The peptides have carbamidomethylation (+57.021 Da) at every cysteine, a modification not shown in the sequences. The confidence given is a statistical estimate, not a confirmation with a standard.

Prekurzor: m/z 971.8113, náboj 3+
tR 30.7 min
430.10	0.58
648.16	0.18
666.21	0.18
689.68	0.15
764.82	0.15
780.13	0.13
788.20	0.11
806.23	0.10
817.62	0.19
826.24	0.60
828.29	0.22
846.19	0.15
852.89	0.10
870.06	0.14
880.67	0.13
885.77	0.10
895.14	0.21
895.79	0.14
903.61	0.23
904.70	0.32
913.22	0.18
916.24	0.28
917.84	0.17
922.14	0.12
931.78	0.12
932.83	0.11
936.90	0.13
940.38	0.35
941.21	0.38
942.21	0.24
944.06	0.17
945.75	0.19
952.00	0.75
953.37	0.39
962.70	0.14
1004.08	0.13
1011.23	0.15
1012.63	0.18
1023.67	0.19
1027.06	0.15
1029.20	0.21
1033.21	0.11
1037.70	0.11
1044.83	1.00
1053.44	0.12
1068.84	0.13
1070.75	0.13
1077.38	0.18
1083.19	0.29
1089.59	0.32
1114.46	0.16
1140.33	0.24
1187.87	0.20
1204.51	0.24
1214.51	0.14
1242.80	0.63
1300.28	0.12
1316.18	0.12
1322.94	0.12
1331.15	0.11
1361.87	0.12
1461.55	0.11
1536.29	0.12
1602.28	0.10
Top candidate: PRPAPAIGEAEDKENQQAANGPNQPSAR
Reliability: 0.90
Mods: none
Theoretical neutral mass: 2912.4125 Da
Matched intensity: 42%
Bond coverage: 11 of 27
Measured neutral mass: 2912.412 Da
Order not shown by the fragments: P1-G8, E9-E11, K13-E14, G21-Q24, P25-R28
Assignments: 430.10 = y(4) | 788.20 = b(15)^2 | 826.24 = y(8) | 852.89 = b(16)^2 | 913.22 = y(17)^2 | 916.24 = b(17)^2 | 940.38 = y(9) | 952.00 = b(18)^2 | 1004.08 = y(19)-H2O^2 | 1011.23 = y(10) | 1044.83 = b(20)^2 | 1077.38 = y(20)^2 | 1089.59 = b(11) | 1204.51 = b(12) | 1242.80 = b(24)^2 | 1461.55 = b(14)

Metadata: For digestion, trypsin was used. MS/MS fragmentation: CID. Low-resolution MS/MS; allow 0.5 m/z on fragment masses.